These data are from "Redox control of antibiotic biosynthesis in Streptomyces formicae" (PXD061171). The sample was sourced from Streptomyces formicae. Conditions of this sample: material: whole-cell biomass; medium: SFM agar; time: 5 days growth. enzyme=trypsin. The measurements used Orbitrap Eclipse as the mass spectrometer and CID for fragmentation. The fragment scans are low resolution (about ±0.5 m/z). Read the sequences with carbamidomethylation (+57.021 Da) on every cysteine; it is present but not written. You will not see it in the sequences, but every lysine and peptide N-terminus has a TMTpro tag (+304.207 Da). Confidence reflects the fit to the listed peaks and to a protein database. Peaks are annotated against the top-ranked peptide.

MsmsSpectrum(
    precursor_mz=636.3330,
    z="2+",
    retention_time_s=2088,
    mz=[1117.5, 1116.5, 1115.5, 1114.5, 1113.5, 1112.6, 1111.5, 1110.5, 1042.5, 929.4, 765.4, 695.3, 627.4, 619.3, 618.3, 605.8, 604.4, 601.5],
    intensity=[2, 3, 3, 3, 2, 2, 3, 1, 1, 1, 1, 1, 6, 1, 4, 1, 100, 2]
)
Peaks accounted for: 627.4 is prec-H2O++
Call: SSSEM[+15.9949]VVGR, probability 0.60
Neutral mass: 1270.651 Da